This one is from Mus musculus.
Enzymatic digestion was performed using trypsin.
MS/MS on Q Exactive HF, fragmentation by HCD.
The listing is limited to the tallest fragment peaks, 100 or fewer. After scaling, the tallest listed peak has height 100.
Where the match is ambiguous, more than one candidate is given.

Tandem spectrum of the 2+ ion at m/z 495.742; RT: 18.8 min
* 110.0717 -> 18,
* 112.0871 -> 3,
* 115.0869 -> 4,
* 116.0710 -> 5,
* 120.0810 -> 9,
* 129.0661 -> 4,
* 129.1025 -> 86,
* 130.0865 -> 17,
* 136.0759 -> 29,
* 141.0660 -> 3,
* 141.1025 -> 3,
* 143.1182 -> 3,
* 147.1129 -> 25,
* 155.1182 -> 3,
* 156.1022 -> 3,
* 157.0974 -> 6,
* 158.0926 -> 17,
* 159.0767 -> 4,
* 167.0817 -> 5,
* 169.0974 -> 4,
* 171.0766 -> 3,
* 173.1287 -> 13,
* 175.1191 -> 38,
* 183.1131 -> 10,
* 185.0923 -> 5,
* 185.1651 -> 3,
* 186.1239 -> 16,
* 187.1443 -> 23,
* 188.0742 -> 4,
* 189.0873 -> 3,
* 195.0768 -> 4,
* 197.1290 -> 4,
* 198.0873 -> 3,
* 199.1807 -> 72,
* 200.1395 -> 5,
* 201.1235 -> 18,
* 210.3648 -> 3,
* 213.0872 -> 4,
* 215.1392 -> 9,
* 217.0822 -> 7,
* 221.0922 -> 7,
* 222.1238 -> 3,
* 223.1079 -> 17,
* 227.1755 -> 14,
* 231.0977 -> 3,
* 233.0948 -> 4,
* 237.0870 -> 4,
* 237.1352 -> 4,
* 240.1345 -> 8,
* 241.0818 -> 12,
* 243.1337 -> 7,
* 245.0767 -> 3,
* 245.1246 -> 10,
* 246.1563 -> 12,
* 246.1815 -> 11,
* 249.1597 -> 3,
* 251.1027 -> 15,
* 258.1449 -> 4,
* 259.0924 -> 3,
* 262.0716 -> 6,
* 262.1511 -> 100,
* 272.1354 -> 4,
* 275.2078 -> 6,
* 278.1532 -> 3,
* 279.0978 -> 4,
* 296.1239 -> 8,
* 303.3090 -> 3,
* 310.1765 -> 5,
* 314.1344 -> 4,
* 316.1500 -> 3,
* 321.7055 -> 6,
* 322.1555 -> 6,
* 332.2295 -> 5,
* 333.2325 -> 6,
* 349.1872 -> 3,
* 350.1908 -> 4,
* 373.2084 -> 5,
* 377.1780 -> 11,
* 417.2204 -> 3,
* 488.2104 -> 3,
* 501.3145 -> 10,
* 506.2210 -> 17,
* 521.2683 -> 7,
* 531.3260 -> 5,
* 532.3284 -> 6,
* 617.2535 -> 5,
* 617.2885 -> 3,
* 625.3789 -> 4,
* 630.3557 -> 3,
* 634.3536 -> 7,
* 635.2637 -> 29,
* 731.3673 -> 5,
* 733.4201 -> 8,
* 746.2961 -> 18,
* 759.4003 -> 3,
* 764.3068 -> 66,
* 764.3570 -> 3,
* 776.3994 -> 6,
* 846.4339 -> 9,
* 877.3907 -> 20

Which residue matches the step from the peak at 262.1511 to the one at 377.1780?
The interval measures 115.0269 and matches aspartate (D), residue mass 115.0269.

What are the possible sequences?
LLEEEDSR
Confidence: firm, 99%

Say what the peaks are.
112.0871	imm. R-NH3
158.0926	y(1)-NH3+
175.1191	y(1)+
199.1807	a(2)+
227.1755	b(2)+
245.1246	y(2)-NH3+
262.1511	y(2)+
377.1780	y(3)+
488.2104	y(4)-H2O+
506.2210	y(4)+
617.2535	y(5)-H2O+
635.2637	y(5)+
746.2961	y(6)-H2O+
764.3068	y(6)+
877.3907	y(7)+

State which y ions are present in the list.
y1, y2, y3, y4, y5, y6 and y7.

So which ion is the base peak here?
m/z: 262.1511 | Ion: y(2)+ | Description: the last 2 residues (SR), charge 1+

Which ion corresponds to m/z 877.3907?
m/z 877.3907 is labelled y(7)+, which refers to the last 7 residues (LEEEDSR), charge 1+.

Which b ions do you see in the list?
b2.